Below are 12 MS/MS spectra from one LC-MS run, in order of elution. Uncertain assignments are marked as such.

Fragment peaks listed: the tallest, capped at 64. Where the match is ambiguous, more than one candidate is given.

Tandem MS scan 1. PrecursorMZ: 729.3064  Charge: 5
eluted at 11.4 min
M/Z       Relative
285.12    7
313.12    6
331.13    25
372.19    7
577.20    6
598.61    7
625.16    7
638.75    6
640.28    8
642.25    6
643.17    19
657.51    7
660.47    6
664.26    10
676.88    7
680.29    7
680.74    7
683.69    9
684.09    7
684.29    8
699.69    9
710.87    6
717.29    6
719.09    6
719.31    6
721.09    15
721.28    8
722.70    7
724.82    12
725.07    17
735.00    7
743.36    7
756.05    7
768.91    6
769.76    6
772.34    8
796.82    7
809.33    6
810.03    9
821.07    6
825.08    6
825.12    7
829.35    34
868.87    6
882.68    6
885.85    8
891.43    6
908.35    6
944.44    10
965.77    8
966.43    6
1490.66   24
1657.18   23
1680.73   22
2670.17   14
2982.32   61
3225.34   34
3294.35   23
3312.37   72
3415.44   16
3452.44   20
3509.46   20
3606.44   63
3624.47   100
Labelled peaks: 743.36 -> y7; 372.19 -> y7 2+; 944.44 -> y9 +SN; 772.34 -> y15 2+; 1680.73 -> y16 +H; 598.61 -> y17 3+ +L; 735.00 -> y21 3+; 2670.17 -> y25; 965.77 -> y27 3+ +PQ; 2982.32 -> y28 +S; 3225.34 -> y29 +Y(ph); 3312.37 -> y30 +S; 331.13 -> b4; 3452.44 -> y32-H2O; 3509.46 -> y33-H2O; 313.12 -> b4-H2O; 643.17 -> b6-H2O
Top hit: DGGTSY(ph)SPQENSHNHSALHSSNSHSSNPSNNPSK
P(correct): 80%
Lower-ranked matches: DGGTSYS(ph)PQENSHNHSALHSSNSHSSNPSNNPSK, probability 5%
The fragments leave the site open.

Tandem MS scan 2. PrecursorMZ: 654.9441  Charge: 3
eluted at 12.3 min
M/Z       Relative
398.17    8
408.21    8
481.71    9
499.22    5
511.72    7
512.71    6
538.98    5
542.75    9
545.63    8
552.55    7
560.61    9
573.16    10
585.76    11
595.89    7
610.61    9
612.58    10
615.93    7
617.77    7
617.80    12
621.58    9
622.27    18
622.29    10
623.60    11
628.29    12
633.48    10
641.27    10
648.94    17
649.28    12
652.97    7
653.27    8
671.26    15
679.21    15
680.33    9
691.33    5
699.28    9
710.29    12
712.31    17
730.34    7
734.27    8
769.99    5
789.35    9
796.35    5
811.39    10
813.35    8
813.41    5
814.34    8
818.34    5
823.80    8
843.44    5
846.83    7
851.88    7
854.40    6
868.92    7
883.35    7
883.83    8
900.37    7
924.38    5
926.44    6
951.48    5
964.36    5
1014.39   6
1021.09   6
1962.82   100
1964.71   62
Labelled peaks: 641.27 -> y5; 712.31 -> y6 +A; 813.35 -> y7 +T; 511.72 -> b10 2+; 398.17 -> y7-H2O 2+; 843.44 -> y8-H3PO4; 924.38 -> y8-NH3; 818.34 -> b8-H2O; 653.27 -> b13-NH3 2+; 622.29 -> precursor-H3PO4 3+; 648.94 -> precursor-H2O 3+; 649.28 -> precursor-NH3 3+; 1962.82 -> precursor; 814.34 -> y7 iso1
Top hit: TPASKS(ph)PSEGQTATTS(ph)PR
P(correct): 20%
Lower-ranked matches: T(ph)PASKSPSEGQTATTS(ph)PR, probability 15%
The fragments leave the site open.

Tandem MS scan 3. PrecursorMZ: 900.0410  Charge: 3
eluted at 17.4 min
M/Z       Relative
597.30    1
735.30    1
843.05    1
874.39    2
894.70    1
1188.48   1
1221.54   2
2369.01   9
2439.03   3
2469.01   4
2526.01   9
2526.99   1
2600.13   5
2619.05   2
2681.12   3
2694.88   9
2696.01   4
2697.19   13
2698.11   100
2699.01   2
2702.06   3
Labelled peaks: 735.30 -> y6; 2469.01 -> y23; 2526.01 -> y24 +G; 2698.11 -> precursor
Top hit: ATGPPSQNSNIGTGRGS(ph)EGDC(cam)SPEDK
P(correct): 20%
Lower-ranked matches: ATGPPSQNS(ph)NIGTGRGSEGDC(cam)SPEDK, probability 10%; ATGPPS(ph)QNSNIGTGRGSEGDC(cam)SPEDK, probability 10%; ATGPPSQNSNIGT(ph)GRGSEGDC(cam)SPEDK, probability 5%
The fragments leave the site open.

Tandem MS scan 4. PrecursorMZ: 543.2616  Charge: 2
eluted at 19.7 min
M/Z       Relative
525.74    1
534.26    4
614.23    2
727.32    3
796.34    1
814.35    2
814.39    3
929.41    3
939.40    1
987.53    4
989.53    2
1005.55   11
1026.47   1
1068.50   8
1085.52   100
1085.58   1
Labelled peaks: 814.39 -> y6; 929.41 -> y7 +D; 614.23 -> b4; 727.32 -> b5 +L; 814.35 -> b6 +S; 796.34 -> b6-H2O; 534.26 -> precursor-H2O 2+; 1085.52 -> precursor
Top hit: RDVY(ph)LSPR
P(correct): 90%
Modified residues: phosphorylation on Y4
Monoisotopic mass: 1084.5067 Da
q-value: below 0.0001

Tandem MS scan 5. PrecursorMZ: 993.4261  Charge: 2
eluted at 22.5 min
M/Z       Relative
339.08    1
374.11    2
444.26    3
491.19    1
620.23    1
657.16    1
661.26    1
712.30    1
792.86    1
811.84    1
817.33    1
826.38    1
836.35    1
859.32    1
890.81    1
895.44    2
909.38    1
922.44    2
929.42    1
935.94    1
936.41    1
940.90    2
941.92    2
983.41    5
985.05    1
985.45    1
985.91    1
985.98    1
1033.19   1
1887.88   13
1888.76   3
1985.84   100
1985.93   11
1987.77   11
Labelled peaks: 444.26 -> y4; 712.30 -> y6 +ST(ph); 922.44 -> y8 +PL; 1985.84 -> precursor
Top hit: MHIEKDET(ph)PLST(ph)PTAR
P(correct): 40%
Lower-ranked matches: MHIEKDET(ph)PLS(ph)TPTAR, probability 20%
The fragments leave the site open.

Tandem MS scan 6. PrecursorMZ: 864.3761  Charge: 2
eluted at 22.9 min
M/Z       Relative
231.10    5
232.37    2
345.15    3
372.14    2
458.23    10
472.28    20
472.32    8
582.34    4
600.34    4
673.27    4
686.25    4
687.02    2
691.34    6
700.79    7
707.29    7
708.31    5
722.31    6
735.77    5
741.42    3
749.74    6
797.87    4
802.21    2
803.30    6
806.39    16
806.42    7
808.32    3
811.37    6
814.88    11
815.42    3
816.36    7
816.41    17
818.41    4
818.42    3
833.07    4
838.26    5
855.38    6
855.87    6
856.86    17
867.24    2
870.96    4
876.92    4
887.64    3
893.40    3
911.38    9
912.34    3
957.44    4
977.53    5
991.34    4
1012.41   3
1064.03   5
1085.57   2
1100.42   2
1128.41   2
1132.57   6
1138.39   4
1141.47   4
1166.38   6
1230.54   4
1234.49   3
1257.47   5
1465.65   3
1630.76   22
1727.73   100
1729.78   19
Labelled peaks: 472.28 -> y4; 600.34 -> y5 +Q; 816.41 -> y7 +SE; 231.10 -> b2 +TE; 458.23 -> b4 +LN; 912.34 -> b8; 1128.41 -> b10 +SE; 1100.42 -> a10; 855.38 -> precursor-H2O 2+; 855.87 -> precursor-NH3 2+; 1727.73 -> precursor
Top hit: TELNSS(ph)AESEQPLDK
P(correct): 50%
Lower-ranked matches: TELNS(ph)SAESEQPLDK, probability 40%
The fragments leave the site open.

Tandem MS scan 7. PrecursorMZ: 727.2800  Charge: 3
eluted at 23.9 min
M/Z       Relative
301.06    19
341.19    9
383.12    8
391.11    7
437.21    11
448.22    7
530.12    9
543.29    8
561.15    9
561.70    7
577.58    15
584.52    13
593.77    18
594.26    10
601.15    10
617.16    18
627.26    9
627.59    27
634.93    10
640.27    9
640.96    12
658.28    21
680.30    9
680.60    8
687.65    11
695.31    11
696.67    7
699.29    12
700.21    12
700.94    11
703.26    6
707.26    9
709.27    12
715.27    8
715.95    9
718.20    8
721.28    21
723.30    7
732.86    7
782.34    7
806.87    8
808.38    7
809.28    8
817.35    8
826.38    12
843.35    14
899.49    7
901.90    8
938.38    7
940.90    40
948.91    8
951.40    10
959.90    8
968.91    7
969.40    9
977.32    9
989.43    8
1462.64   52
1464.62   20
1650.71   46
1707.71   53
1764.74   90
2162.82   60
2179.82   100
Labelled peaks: 782.34 -> y13 2+; 1650.71 -> y14 +S; 1707.71 -> y15 +G; 1764.74 -> y16 +G; 627.26 -> y17 3+ +D; 968.91 -> y18 2+ +G; 301.06 -> b2 +Y(ph)G; 530.12 -> b5 +DGG; 617.16 -> b6 +S; 817.35 -> y14-NH3 2+; 959.90 -> y18-H2O 2+; 721.28 -> precursor-H2O 3+; 2179.82 -> precursor
Top hit: Y(ph)GDGGSSFQSTTGHC(cam)VHM(ox)R
P(correct): 85%
Modified residues: phosphorylation on Y1, carbamidomethylation on C15 and oxidation on M18
Monoisotopic mass: 2178.8249 Da
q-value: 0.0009

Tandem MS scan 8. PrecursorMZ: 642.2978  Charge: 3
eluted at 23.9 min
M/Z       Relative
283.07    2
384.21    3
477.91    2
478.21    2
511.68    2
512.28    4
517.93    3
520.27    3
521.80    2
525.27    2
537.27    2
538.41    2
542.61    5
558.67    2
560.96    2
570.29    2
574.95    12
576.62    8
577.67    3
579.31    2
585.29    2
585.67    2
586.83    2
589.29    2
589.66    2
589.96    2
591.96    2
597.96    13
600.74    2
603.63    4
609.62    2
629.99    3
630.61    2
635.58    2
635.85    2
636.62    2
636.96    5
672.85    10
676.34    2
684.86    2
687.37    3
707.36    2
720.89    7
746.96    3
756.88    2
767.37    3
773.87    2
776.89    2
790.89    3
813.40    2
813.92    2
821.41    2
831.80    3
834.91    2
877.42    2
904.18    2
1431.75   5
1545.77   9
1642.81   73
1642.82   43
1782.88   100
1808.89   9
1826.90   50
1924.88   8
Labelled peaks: 586.83 -> y10 2+; 672.85 -> y12 2+ +GD; 1545.77 -> y14 +NS; 1642.81 -> y15 +P; 283.07 -> b2 +TT(ph); 707.36 -> y13-H2O 2+; 813.40 -> y15-NH3 2+; 636.62 -> precursor-NH3 3+; 1924.88 -> precursor
Top hit: TT(ph)PNSGDVQVTEDAVRR
P(correct): 65%
Lower-ranked matches: T(ph)TPNSGDVQVTEDAVRR, probability 25%
The fragments leave the site open.

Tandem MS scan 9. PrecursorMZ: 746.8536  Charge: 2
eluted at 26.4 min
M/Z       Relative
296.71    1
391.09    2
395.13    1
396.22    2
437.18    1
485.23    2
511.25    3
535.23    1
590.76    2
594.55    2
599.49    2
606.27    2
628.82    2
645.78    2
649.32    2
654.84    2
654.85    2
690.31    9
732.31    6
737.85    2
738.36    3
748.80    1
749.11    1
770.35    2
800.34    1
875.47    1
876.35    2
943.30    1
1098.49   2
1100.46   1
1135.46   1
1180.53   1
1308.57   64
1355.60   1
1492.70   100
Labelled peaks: 732.31 -> y5; 606.27 -> y9 2+; 1308.57 -> y10 +P; 690.31 -> y11 2+ +A; 396.22 -> b4; 511.25 -> b5 +D; 645.78 -> y10-H2O 2+; 737.85 -> precursor-H2O 2+; 1492.70 -> precursor
Top hit: LAPNDHLLY(ph)SNR
P(correct): 90%
Lower-ranked matches: LAPNDHLLYS(ph)NR, probability 10%
The fragments leave the site open.
Modified residues: phosphorylation on Y9
Monoisotopic mass: 1491.6871 Da
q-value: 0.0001

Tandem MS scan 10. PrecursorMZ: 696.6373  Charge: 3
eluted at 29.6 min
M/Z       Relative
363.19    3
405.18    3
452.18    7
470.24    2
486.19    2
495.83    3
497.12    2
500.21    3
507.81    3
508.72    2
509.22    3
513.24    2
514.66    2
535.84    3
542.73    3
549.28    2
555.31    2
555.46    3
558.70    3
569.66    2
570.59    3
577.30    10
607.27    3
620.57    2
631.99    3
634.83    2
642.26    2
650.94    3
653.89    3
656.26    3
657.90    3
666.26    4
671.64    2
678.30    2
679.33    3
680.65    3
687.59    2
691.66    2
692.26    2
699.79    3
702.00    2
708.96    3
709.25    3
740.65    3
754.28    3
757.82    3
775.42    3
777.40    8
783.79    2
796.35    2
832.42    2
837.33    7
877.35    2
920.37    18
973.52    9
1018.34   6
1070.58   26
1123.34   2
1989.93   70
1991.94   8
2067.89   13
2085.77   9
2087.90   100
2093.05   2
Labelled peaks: 363.19 -> y3 +SEK; 777.40 -> y7; 973.52 -> y9 +PV; 1070.58 -> y10 +P; 666.26 -> b6; 837.33 -> b8 +GN; 1018.34 -> b9 +T(ph); 656.26 -> b12 2+ +PPV; 577.30 -> y11-H3PO4 2+; 920.37 -> b9-H3PO4; 607.27 -> b12-H3PO4 2+; 2087.90 -> precursor
Top hit: SGRS(ph)PTGNT(ph)PPVIDSVSEK
P(correct): 65%
Lower-ranked matches: S(ph)GRSPTGNT(ph)PPVIDSVSEK, probability 20%; SGRSPT(ph)GNT(ph)PPVIDSVSEK, probability 5%
The fragments leave the site open.

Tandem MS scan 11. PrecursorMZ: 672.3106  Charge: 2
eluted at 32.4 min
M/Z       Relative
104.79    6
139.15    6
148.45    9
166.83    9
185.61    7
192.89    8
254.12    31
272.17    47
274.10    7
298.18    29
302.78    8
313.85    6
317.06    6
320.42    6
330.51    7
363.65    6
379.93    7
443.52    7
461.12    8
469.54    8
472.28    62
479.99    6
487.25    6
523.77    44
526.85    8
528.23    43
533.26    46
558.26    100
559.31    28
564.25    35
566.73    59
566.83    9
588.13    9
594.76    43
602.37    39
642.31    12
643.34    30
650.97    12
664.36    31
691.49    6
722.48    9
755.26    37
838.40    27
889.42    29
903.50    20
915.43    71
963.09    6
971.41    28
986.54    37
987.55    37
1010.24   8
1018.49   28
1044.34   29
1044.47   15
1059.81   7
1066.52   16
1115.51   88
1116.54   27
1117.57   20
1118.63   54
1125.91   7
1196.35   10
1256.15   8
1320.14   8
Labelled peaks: 472.28 -> y4; 559.31 -> y5 +S; 915.43 -> y7 +Y(ph)L; 1044.47 -> y8 +E; 1115.51 -> y9 +A; 558.26 -> y9 2+; 298.18 -> LSP internal
Top hit: VEAEY(ph)LSPLDK
P(correct): 99%
Modified residues: phosphorylation on Y5
Monoisotopic mass: 1342.6058 Da
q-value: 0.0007

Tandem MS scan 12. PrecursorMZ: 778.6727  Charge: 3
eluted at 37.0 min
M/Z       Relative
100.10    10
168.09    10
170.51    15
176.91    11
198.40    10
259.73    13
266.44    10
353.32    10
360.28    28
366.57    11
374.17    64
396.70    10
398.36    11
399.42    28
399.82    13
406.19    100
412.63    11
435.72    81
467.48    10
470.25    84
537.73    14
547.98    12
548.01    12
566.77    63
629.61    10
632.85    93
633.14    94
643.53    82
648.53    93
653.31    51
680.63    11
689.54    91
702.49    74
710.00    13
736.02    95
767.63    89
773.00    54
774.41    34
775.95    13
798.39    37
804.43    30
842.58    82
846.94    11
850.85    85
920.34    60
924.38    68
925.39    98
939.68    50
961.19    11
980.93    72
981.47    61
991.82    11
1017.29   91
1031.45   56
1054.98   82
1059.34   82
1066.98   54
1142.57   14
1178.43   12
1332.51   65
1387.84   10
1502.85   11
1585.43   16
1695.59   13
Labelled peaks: 798.39 -> y6; 850.85 -> y14 2+; 924.38 -> y15 2+ +F; 980.93 -> y16 2+ +L; 1031.45 -> y17 2+ +T; 1066.98 -> y18 2+ +A; 374.17 -> b4; 773.00 -> precursor-NH3 3+
Top hit: NSATLFSASDY(ph)EVAPPEYHR
P(correct): 90%
Modified residues: phosphorylation on Y11
Monoisotopic mass: 2333.0002 Da

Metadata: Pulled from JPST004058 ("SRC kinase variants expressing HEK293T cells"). The sample was prepared from Homo sapiens. HEK293T cells expressing GFP-fused SRC kinase domain variants were compared with GFP-only control cells. Phosphopeptides were enriched and analysed by phosphoproteomics to study the effects of the variants. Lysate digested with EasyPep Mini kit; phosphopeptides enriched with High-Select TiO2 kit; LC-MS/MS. Sample conditions: strain: HEK293T; material: cell lysate; extract: TiO2 phosphopeptide enrichment. Enzyme used for proteolysis: trypsin.